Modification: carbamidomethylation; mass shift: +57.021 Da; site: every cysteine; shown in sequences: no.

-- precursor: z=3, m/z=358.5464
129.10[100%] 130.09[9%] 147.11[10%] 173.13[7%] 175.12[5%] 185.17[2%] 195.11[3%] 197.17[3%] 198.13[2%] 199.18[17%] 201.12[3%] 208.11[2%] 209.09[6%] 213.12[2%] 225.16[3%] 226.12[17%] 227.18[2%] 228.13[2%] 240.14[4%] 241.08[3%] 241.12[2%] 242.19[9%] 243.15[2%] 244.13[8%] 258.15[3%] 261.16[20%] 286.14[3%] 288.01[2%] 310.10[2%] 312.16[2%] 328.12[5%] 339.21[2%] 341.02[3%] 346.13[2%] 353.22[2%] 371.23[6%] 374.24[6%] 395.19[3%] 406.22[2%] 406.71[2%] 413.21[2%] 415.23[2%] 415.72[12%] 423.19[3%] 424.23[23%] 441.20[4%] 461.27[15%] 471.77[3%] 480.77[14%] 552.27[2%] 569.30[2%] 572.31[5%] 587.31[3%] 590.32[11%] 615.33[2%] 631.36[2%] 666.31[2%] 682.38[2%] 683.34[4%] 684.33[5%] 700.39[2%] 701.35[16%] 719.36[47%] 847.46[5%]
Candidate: LLKEESLNK [high]
Formula: C47H84N12O16; Precursor mass error: +4.2 ppm; Protein: piRNA biogenesis protein EXD1 (EXD1, Q8NHP7); Location: 379-387; Species: Homo sapiens
Peaks accounted for:
- y1-H2O, 129.10
- y6, 719.36
- y7++, 424.23
- y2, 261.16
- a2, 199.18
- y6-H2O, 701.35
- y4, 461.27
- y8++, 480.77
- y7-NH3++, 415.72
- y5, 590.32
- y1, 147.11
- y1-NH3, 130.09
- internal LK, 242.19
- y2-NH3, 244.13
- internal SL-CO, 173.13
- internal LKE, 371.23
- y3, 374.24
- y5-H2O, 572.31
- internal EES-H2O, 328.12
- y7, 847.46
- internal KE-H2O, 240.14
- internal KE, 258.15
- y8-H2O++, 471.77
- internal SL, 201.12
- y2-H2O, 243.15
- b2, 227.18
- internal EES, 346.13
- b6-H2O, 682.38
- b6, 700.39
- internal LKE-H2O, 353.22
- internal LN, 228.13

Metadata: Sample source (organism): Homo sapiens. Note that fragmentation was by HCD.